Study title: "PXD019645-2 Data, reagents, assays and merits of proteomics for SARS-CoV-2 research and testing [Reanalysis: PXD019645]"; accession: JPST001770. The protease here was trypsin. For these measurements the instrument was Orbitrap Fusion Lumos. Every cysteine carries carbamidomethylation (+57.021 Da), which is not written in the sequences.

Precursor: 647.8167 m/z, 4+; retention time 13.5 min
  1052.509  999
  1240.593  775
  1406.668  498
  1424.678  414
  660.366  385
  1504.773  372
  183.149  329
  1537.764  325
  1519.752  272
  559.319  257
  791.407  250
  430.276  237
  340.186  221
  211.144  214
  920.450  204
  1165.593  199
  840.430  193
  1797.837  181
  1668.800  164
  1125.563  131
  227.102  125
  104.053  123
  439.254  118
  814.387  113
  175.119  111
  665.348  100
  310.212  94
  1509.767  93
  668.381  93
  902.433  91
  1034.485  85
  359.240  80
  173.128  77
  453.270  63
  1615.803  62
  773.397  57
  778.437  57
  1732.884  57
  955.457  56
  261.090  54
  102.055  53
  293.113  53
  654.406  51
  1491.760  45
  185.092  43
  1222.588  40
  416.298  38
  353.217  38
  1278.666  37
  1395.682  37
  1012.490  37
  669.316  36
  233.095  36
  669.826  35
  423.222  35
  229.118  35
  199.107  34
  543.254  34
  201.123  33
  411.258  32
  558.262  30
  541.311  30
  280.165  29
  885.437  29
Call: YEIHRDPTLDPSLMEMTEAALR
Est. probability: 99%
Chemical formula: C111H178N30O37S2
Theoretical neutral mass: 2587.2411 Da
Precursor mass error: -1.3 ppm
Share of listed intensity explained: 58%
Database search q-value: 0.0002
Neutral mass: 2587.238 Da
Order not shown by the fragments: Y1-E2, I3-H4, R5-D6, P7-T8, P11-S12, A20-L21
Peak labels: 102.055 -> immonium E | 104.053 -> immonium M | 173.128 -> int. SL-CO | 175.119 -> y1 | 185.092 -> int. PS | 199.107 -> int. PT | 201.123 -> int. SL | 229.118 -> int. LD | 233.095 -> int. MT | 261.090 -> int. ME | 280.165 -> y5²⁺ | 293.113 -> b2 | 359.240 -> y3 | 430.276 -> y4 | 541.311 -> y5-H2O | 543.254 -> b4 | 558.262 -> int. PSLME | 559.319 -> y5 | 660.366 -> y6 | 773.397 -> y7-H2O | 791.407 -> y7 | 814.387 -> b6 | 902.433 -> y8-H2O | 920.450 -> y8 | 1012.490 -> b8 | 1125.563 -> b9 | 1222.588 -> b10-H2O | 1240.593 -> b10 | 1406.668 -> b12-H2O | 1424.678 -> b12 | 1509.767 -> a13 | 1519.752 -> b13-H2O | 1537.764 -> b13 | 1668.800 -> b14 | 1797.837 -> b15